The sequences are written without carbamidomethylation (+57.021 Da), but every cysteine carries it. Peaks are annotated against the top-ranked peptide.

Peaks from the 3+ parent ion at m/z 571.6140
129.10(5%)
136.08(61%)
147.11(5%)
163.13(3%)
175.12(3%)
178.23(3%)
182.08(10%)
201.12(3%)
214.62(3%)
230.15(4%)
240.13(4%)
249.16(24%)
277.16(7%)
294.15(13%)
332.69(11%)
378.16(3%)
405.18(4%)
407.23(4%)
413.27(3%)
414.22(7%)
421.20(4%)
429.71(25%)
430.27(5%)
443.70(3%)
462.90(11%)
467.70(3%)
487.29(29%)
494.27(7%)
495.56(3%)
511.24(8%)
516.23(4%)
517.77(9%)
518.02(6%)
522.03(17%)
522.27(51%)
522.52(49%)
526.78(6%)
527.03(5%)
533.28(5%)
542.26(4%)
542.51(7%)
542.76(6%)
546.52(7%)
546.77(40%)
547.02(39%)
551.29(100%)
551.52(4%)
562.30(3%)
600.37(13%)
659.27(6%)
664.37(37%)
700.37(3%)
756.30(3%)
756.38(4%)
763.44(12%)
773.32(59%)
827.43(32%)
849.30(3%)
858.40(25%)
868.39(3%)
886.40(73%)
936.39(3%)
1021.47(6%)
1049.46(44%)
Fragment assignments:
129.10	y_1-H2O
136.08	imm. Y
147.11	y_1
201.12	int(SI)
230.15	y_2-CH4SO
249.16	int(IY-CO)
277.16	int(IY)
294.15	y_2
332.69	y_6^2
378.16	b_8-H2O^2
405.18	int(GSIM[Oxidation])
407.23	y_3
414.22	y_7^2
430.27	y_4-CH4SO
443.70	b_9^2
487.29	y_5-CH4SO
494.27	y_4
516.23	b_10-H2O^2
533.28	y_5-H2O
551.29	y_5
600.37	y_6-CH4SO
659.27	b_6
664.37	y_6
756.30	b_8-NH3
756.38	y_14^2
763.44	y_7-CH4SO
773.32	b_8
827.43	y_7
858.40	a_9
868.39	b_9-H2O
886.40	b_9
1021.47	a_10
1049.46	b_10
Best hit: SNERGDGGIYIGSIM[Oxidation]K (99%)
PTMs: oxidation on M15
Monoisotopic mass: 1711.8199 Da
Precursor error: +0.1 ppm
Share of listed intensity explained: 64%
Bond coverage: 10 of 15
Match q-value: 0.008
Termini: one end was not made by the enzyme

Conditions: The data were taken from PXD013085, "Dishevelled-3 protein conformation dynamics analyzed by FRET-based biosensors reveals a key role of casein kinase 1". The sample material stems from Homo sapiens. Sample details: strain: HEK293; material: immunoprecipitated FLAG-DVL3 gel band from cells; genotype: FLAG-DVL3 overexpression; extract: TiO2 phosphopeptide enrichment; method: nanoLC-MS/MS DDA HCD, 65 min gradient. Digestion enzyme: trypsin. Fragmentation type: HCD.